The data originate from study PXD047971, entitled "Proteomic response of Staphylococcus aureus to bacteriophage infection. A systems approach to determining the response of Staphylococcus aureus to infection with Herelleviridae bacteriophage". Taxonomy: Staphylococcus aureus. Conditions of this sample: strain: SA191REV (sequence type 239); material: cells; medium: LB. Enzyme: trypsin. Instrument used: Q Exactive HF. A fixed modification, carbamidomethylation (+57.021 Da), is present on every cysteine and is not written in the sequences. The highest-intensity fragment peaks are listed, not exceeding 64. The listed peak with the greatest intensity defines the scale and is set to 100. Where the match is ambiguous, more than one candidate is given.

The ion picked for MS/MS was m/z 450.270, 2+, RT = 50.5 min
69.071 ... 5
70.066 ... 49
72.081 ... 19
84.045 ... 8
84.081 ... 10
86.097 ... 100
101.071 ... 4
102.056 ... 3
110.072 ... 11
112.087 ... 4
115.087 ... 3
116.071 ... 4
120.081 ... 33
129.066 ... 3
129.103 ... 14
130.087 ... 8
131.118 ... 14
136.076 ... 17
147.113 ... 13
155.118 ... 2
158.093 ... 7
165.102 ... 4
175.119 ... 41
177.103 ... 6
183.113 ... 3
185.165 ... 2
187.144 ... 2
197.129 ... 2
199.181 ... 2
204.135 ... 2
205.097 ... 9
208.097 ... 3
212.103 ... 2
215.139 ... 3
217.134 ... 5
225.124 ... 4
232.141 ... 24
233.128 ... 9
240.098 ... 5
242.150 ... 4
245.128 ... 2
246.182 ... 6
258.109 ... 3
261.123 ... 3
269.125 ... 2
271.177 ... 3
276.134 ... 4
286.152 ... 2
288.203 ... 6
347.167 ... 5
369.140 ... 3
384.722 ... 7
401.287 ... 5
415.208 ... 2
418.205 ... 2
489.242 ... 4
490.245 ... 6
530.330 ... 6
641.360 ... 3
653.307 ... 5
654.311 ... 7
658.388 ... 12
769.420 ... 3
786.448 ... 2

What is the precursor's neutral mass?
898.525 Da; that is (m/z − 1.00728) times 2.

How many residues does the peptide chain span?
7 residues long.

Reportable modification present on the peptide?
No reportable modification.

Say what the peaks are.
84.045 [imm(E-H2O)], 86.097 [imm(L/I)], 101.071 [imm(Q)], 102.056 [imm(E)], 112.087 [imm(R-NH3)], 158.093 [y_1-NH3], 175.119 [y_1], 225.124 [b_2-NH3], 242.150 [b_2], 271.177 [y_2-NH3], 288.203 [y_2], 384.722 [y_6-H2O^2], 401.287 [y_3], 530.330 [y_4], 641.360 [y_5-NH3], 658.388 [y_5], 769.420 [y_6-NH3], 786.448 [y_6]

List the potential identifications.
- IQQELIR [secure, 99%]

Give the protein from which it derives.
UPF0754 membrane protein SAV1846 (SAV1846, Q99T32), residues 216 to 222.

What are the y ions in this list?
y1, y2, y3, y4, y5 and y6.

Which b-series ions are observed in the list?
b2.

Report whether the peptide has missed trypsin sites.
Missed sites: 0.